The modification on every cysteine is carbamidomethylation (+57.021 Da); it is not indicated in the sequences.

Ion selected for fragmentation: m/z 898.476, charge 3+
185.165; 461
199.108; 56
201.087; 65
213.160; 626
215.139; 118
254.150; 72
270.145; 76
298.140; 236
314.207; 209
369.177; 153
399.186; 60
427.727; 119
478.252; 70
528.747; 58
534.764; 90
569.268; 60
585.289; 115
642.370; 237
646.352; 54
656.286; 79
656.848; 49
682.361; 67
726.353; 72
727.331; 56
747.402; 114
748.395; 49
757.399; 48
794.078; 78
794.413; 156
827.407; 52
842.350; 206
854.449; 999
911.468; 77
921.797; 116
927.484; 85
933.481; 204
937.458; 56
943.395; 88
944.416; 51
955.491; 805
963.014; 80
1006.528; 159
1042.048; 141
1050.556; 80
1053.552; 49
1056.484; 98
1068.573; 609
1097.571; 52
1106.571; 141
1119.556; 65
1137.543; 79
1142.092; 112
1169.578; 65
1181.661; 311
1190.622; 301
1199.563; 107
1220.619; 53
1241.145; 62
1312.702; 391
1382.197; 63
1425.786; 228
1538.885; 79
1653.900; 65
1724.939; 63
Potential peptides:
#1 VLTPAEASAEADIIMLLTPDTTHRK - 99%
Modifications: none
Elemental formula: C117H197N31O39S
Explained intensity: 77%
Bonds covered: 19 of 24
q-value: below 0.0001
Protein's organism: Frankia alni
Residues the ladder does not order: V1-L2, T21-K25
Annotated peaks: 642.370 is y5+, 757.399 is y6+, 854.449 is y7+, 427.727 is y7++, 955.491 is y8+, 478.252 is y8++, 1068.573 is y9+, 1181.661 is y10+, 1312.702 is y11+, 656.848 is y11++, 1425.786 is y12+, 1538.885 is y13+, 1653.900 is y14+, 1724.939 is y15+, 927.484 is y16++, 963.014 is y17++, 1006.528 is y18++, 1042.048 is y19++, 1106.571 is y20++, 1142.092 is y21++, 1190.622 is y22++, 794.078 is y22+++, 1241.145 is y23++, 213.160 is b2+, 314.207 is b3+, 1050.556 is y9-H2O+, 1097.571 is y20-H2O++, 1137.543 is b12-H2O+, 185.165 is a2+, 199.108 is internal-TP, 201.087 is internal-AE, 215.139 is internal-LT, 270.145 is internal-TPA, 298.140 is internal-PAE, 369.177 is internal-PAEA, 399.186 is internal-TPAE, 794.413 is y22+++ 13C

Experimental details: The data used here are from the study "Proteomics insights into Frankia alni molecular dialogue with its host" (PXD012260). Sample: Frankia alni ACN14a. Conditions of this sample: strain: ACN14a. Protease for the digest: trypsin. Acquisition was done on Q Exactive.